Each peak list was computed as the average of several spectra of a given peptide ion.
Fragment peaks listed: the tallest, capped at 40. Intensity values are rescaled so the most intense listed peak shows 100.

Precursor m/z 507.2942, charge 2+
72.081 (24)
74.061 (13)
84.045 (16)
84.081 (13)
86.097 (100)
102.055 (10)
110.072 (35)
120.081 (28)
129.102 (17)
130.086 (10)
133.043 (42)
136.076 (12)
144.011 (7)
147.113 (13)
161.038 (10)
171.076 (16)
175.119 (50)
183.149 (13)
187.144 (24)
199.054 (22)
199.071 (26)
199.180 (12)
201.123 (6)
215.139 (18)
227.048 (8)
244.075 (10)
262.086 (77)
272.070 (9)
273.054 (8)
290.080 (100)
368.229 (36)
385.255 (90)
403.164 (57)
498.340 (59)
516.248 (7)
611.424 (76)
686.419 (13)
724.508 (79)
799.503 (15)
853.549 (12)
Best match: C(cam)ELLIPIR - confident
Mods: carbamidomethylation on C1 | Elemental formula: C45H80N12O12S
Assigned peaks: 175.119 y1, 385.255 y3, 498.340 y4, 611.424 y5, 724.508 y6, 853.549 y7, 290.080 b2, 403.164 b3, 516.248 b4, 368.229 y3-NH3, 272.070 b2-H2O, 133.043 a1, 262.086 a2, 84.045 imm. E-H2O, 86.097 imm. L/I, 102.055 imm. E

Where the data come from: Source species: Escherichia coli. Precursor fragmentation: HCD.